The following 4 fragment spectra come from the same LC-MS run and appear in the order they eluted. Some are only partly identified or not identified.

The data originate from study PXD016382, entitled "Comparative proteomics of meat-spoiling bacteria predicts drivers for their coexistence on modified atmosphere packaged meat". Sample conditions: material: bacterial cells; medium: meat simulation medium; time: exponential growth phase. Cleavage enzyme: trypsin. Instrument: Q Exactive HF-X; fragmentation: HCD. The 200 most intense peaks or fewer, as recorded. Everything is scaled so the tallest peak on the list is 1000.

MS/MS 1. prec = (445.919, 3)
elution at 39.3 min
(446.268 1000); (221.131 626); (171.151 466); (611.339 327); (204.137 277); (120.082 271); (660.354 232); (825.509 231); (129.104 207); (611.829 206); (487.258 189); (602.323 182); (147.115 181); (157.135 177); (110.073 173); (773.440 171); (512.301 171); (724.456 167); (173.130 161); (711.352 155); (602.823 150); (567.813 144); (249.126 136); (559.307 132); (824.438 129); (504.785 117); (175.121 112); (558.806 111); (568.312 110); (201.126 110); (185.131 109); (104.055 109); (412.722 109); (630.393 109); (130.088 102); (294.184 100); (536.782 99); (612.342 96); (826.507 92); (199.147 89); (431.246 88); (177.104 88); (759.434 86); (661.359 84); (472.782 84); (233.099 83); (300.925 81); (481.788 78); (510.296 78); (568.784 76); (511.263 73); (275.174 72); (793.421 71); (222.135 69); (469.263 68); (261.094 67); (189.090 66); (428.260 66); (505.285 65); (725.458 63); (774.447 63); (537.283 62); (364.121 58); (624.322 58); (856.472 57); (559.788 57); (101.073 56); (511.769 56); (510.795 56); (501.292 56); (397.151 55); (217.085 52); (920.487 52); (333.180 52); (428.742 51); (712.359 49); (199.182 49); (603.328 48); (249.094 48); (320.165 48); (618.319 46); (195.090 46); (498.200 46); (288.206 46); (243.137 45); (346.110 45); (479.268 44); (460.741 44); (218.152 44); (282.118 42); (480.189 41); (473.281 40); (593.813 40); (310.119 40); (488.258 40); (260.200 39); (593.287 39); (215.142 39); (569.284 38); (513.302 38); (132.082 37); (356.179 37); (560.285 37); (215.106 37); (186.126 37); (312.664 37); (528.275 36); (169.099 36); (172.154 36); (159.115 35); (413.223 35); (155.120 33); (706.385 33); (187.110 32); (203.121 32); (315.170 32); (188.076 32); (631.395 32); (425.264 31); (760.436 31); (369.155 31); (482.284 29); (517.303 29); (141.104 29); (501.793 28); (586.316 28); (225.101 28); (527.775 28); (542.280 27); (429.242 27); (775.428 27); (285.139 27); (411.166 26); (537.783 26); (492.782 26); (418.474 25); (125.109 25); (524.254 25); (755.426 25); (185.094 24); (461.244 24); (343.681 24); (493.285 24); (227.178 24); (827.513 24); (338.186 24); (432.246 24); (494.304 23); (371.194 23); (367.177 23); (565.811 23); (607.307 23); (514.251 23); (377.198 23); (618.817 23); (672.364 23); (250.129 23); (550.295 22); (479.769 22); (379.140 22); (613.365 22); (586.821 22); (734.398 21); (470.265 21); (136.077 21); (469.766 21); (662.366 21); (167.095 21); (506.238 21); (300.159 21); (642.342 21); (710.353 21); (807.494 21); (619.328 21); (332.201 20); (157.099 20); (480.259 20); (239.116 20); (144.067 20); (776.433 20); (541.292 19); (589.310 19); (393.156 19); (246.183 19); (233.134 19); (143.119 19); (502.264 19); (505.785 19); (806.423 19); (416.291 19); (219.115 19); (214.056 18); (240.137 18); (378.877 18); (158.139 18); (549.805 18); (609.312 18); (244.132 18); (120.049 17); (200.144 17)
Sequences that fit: {"LSN[+0.9840]GHTIVSHLR picked at isotope +1": "90%"}
What each peak is: 175.121 = y1 | 288.206 = y2 | 425.264 = y3 | 512.301 = y4 | 724.456 = y6 | 825.509 = y7 | 481.788 = y8²⁺ | 510.296 = y9²⁺ | 567.813 = y10²⁺ | 378.877 = y10³⁺ | 611.339 = y11²⁺ | 201.126 = b2 | 807.494 = y7-H2O | 472.782 = y8-H2O²⁺ | 501.292 = y9-H2O²⁺ | 558.806 = y10-H2O²⁺ | 559.307 = y10-NH3²⁺ | 602.323 = y11-H2O²⁺ | 806.423 = b8-NH3 | 173.130 = a2 | 110.073 = imm(H) | 473.281 = y8-H2O²⁺ isotope | 501.793 = y9-H2O²⁺ isotope | 510.795 = y9²⁺ isotope | 513.302 = y4 isotope | 568.312 = y10²⁺ isotope | 602.823 = y11-H2O²⁺ isotope | 603.328 = y11-H2O²⁺ 2nd isotope | 725.458 = y6 isotope | 826.507 = y7 isotope | 827.513 = y7 2nd isotope

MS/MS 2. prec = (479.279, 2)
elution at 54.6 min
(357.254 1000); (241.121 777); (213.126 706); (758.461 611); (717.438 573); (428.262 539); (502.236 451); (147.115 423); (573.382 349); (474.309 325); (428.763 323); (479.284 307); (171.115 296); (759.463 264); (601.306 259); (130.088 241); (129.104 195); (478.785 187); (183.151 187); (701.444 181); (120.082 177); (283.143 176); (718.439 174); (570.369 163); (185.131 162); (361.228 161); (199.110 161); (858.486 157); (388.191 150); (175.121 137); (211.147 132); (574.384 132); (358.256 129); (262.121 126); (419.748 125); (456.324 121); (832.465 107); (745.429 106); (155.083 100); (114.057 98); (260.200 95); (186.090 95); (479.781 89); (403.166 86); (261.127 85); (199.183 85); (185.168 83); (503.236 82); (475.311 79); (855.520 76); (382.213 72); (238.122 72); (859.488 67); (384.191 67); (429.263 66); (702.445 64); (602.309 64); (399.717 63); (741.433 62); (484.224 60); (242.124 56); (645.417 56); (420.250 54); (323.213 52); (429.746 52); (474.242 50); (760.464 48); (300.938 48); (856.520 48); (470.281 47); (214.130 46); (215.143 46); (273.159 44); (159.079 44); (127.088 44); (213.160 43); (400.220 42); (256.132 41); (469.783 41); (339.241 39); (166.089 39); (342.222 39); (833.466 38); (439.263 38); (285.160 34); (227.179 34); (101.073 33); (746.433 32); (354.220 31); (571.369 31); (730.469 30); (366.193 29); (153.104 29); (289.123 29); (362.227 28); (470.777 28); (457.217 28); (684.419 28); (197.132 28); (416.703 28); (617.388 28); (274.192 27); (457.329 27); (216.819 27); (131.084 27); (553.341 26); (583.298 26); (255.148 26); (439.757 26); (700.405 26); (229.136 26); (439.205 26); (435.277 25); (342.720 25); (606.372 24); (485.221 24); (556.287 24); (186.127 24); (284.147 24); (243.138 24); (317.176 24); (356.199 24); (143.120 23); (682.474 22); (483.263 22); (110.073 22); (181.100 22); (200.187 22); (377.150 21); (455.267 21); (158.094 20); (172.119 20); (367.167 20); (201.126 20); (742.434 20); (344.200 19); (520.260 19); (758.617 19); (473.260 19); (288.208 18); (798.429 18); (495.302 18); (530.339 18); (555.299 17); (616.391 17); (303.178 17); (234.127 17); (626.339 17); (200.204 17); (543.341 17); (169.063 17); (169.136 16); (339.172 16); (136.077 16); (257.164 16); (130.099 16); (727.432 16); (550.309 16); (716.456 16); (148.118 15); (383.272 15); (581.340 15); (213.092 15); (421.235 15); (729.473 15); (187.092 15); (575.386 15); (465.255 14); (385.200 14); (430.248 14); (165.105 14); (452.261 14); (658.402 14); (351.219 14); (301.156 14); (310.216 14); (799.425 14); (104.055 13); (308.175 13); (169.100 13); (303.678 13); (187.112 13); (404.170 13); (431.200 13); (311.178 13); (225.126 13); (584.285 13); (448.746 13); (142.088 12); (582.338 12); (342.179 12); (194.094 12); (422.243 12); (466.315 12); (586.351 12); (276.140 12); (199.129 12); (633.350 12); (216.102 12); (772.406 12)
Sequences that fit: {"[+26.0157]-VDFNVPIK": "90%"}
What each peak is: 147.115 = y1 | 260.200 = y2 | 357.254 = y3 | 456.324 = y4 | 570.369 = y5 | 717.438 = y6 | 832.465 = y7 | 241.121 = b2 | 388.191 = b3 | 502.236 = b4 | 601.306 = b5 | 129.104 = y1-H2O | 130.088 = y1-NH3 | 339.241 = y3-H2O | 553.341 = y5-NH3 | 700.405 = y6-NH3 | 484.224 = b4-H2O | 583.298 = b5-H2O | 213.126 = a2 | 474.242 = a4 | 169.136 = internal VP-CO | 183.151 = internal PI-CO | 197.132 = internal VP | 211.147 = internal PI | 234.127 = internal FN-CO | 262.121 = internal FN | 310.216 = internal VPI | 311.178 = internal NVP | 377.150 = internal DFN | 120.082 = imm(F) | 148.118 = y1 isotope | 214.130 = a2 isotope | 242.124 = b2 isotope | 358.256 = y3 isotope | 457.329 = y4 isotope | 503.236 = b4 isotope | 571.369 = y5 isotope | 602.309 = b5 isotope | 718.439 = y6 isotope | 833.466 = y7 isotope

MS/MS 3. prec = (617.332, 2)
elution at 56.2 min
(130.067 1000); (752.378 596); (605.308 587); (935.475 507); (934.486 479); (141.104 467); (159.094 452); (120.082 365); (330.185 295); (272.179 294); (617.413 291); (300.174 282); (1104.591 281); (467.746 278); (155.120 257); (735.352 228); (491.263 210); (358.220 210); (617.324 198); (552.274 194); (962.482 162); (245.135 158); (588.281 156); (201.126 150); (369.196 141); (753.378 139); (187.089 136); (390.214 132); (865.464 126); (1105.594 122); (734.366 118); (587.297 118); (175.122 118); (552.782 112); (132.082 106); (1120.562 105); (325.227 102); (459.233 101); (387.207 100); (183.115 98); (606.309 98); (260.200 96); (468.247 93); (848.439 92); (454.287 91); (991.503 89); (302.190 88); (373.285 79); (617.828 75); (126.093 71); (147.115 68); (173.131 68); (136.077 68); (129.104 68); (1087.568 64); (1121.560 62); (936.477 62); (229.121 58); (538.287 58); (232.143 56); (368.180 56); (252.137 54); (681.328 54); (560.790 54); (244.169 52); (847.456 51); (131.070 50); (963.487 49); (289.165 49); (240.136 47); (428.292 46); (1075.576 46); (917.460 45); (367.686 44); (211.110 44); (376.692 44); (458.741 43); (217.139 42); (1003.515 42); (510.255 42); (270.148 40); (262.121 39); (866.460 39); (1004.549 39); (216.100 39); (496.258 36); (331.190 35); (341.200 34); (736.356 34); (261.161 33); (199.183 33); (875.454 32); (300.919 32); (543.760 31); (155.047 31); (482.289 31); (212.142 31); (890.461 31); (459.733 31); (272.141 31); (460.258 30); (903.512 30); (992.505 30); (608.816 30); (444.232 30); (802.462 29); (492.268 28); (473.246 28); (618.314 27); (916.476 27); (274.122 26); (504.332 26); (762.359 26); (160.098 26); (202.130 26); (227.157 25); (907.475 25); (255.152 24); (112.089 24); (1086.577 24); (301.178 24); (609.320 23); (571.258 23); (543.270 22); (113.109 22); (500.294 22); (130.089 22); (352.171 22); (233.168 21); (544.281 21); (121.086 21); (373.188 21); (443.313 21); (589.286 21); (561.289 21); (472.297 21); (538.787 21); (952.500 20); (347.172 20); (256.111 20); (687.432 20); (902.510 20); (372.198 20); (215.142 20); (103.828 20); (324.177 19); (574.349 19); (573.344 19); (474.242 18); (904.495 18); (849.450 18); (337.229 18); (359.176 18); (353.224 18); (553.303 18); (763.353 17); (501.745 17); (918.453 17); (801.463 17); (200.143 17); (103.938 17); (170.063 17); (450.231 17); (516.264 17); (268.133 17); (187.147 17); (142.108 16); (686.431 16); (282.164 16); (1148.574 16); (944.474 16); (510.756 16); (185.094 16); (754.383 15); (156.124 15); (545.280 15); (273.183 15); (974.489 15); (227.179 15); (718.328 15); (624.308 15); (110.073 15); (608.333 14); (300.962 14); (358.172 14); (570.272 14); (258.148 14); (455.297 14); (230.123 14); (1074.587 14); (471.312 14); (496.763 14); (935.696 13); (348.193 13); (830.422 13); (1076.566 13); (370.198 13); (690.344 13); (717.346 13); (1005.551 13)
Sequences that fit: unassigned

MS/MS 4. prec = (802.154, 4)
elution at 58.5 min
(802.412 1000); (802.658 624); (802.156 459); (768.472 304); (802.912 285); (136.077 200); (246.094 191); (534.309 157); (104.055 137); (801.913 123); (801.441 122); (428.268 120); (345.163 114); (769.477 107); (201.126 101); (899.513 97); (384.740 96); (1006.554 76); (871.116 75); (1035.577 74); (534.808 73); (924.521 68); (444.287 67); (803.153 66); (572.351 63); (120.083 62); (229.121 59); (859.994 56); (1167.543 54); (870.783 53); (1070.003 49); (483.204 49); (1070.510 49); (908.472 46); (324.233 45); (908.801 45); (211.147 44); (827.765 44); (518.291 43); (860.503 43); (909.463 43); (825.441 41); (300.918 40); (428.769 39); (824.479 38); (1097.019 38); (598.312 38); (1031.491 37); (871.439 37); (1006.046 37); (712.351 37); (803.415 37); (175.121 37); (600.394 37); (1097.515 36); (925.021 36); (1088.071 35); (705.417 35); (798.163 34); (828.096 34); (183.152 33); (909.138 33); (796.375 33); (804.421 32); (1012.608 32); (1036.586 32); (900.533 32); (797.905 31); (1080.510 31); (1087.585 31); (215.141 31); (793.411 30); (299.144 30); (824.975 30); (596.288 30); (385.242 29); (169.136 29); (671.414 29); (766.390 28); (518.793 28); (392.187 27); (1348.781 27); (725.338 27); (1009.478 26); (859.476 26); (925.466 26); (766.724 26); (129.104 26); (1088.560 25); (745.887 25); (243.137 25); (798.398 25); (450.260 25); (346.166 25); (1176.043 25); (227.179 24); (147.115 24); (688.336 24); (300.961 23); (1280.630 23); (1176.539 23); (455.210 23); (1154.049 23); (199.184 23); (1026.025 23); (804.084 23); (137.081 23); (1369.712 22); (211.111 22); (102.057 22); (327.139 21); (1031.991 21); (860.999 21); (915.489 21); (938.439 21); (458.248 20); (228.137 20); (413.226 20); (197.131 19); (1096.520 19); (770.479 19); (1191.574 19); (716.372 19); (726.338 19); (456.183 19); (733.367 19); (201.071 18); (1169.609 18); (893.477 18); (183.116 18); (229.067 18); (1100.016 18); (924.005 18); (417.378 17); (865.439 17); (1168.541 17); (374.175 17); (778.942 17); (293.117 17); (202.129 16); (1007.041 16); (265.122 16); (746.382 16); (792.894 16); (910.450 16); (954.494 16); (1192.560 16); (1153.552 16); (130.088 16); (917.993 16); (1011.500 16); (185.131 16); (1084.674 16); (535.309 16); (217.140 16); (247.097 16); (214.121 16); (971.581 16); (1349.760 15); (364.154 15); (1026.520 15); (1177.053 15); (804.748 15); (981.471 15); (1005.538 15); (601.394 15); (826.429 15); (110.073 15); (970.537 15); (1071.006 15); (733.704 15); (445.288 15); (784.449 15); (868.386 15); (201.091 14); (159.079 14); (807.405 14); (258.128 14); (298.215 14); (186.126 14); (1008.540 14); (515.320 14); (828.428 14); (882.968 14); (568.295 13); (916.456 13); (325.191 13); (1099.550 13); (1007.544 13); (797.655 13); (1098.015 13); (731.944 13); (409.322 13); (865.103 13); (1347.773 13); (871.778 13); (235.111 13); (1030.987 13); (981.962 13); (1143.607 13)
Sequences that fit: {"QFSHLEAIVN[-17.0265]SMTPAEREDPDLINPSRR": "35%"}
What each peak is: 175.121 = y1 | 515.320 = y4 | 428.268 = y7²⁺ | 970.537 = y8 | 534.309 = y9²⁺ | 882.968 = y15²⁺ | 798.398 = y21³⁺ | 865.103 = y23³⁺ | 1070.003 = b19²⁺ | 1176.043 = b21²⁺ | 825.441 = y14-H2O²⁺ | 258.128 = b2-H2O | 345.163 = b3-H2O | 483.204 = b4-NH3 | 596.288 = b5-NH3 | 725.338 = b6-NH3 | 796.375 = b7-NH3 | 908.472 = b8-H2O | 1008.540 = b9-NH3 | 1191.574 = b11-H2O | 1192.560 = b11-NH3 | 712.351 = b13-H2O²⁺ | 1167.543 = b21-NH3²⁺ | 1280.630 = b23-NH3²⁺ | 797.655 = prec-H2O⁴⁺ | 797.905 = prec-NH3⁴⁺ | 802.156 = prec⁴⁺ | 325.191 = internal INP | 102.057 = imm(E) | 104.055 = imm(M) | 110.073 = imm(H) | 120.083 = imm(F) | 346.166 = b3-H2O isotope | 428.769 = y7²⁺ isotope | 534.808 = y9²⁺ isotope | 535.309 = y9²⁺ 2nd isotope | 726.338 = b6-NH3 isotope | 798.163 = prec-NH3⁴⁺ isotope | 802.412 = prec⁴⁺ isotope | 802.658 = prec⁴⁺ 2nd isotope | 802.912 = prec⁴⁺ 3rd isotope | 865.439 = y23³⁺ isotope | 1070.510 = b19²⁺ isotope | 1071.006 = b19²⁺ 2nd isotope | 1176.539 = b21²⁺ isotope